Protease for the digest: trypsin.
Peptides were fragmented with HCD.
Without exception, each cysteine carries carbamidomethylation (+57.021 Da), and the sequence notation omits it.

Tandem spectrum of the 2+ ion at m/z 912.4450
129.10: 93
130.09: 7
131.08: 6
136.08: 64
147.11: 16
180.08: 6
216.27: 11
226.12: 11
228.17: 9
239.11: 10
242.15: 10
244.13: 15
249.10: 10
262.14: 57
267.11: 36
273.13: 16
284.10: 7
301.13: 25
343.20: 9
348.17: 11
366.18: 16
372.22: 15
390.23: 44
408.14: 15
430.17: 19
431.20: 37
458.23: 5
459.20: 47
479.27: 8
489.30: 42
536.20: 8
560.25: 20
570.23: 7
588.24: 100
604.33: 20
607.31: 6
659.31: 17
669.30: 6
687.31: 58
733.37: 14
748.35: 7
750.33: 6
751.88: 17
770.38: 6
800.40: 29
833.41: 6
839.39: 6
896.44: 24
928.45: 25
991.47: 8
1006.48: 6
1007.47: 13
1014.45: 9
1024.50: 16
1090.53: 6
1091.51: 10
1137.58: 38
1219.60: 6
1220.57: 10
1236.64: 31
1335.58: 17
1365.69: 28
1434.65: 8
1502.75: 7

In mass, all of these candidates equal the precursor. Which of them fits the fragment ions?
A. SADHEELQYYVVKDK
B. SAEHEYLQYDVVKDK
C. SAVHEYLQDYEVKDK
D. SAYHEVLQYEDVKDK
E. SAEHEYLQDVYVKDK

D: SAYHEVLQYEDVKDK.

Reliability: confident, 99%
Fragment annotation: 147.11 (y1), 262.14 (y2), 390.23 (y3), 489.30 (y4), 604.33 (y5), 733.37 (y6), 896.44 (y7), 1024.50 (y8), 1137.58 (y9), 1236.64 (y10), 1365.69 (y11), 1502.75 (y12), 751.88 (y12^2), 833.41 (y13^2), 459.20 (b4), 588.24 (b5), 687.31 (b6), 800.40 (b7), 928.45 (b8), 1091.51 (b9), 1335.58 (b11), 1434.65 (b12), 839.39 (b14^2), 129.10 (y1-H2O), 130.09 (y1-NH3), 244.13 (y2-H2O), 372.22 (y3-H2O), 1006.48 (y8-H2O), 1007.47 (y8-NH3), 570.23 (b5-H2O), 669.30 (b6-H2O), 131.08 (a2), 431.20 (a4), 560.25 (a5), 659.31 (a6), 228.17 (int VK), 239.11 (int HE-CO), 242.15 (int LQ), 249.10 (int HE-H2O), 267.11 (int HE), 273.13 (int YH-CO), 301.13 (int YH), 343.20 (int DVK), 348.17 (int HEV-H2O), 366.18 (int HEV), 408.14 (int YED), 430.17 (int YHE), 458.23 (int DVKD), 536.20 (int QYED), 136.08 (imm Y)